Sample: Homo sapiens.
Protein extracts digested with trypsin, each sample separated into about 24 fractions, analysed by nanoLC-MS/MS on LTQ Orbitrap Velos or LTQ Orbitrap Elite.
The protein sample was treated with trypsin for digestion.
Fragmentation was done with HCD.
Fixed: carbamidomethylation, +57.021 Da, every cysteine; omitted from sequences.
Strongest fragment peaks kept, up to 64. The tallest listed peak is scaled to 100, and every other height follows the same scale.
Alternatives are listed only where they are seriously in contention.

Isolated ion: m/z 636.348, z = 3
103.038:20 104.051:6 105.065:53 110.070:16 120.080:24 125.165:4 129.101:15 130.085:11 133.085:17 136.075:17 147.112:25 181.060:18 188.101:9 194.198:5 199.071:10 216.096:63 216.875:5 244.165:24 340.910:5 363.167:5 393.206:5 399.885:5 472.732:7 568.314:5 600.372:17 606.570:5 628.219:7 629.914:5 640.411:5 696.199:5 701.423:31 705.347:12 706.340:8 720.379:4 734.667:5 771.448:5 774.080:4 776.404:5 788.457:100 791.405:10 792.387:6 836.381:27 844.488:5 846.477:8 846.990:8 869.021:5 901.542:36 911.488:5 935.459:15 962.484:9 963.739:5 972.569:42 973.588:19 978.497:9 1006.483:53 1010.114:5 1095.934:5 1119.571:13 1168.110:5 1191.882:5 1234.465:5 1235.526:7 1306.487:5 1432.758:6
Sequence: SQFWRMVALSTSRLPK [0.99]
Elemental formula: C86H139N25O22S; Share of listed intensity explained: 62%; Bond coverage: 11 of 15
Identified fragments:
immonium M 104.051
immonium F 120.080
y1-H2O+ 129.101
y1-NH3+ 130.085
y1+ 147.112
a2+ 188.101
b2-NH3+ 199.071
b2+ 216.096
y2+ 244.165
b3+ 363.167
y5+ 600.372
y6+ 701.423
b5+ 705.347
y7-NH3+ 771.448
y7+ 788.457
b6+ 836.381
y14++ 846.477
y8+ 901.542
b7+ 935.459
y9+ 972.569
a8+ 978.497
b8+ 1006.483
b9+ 1119.571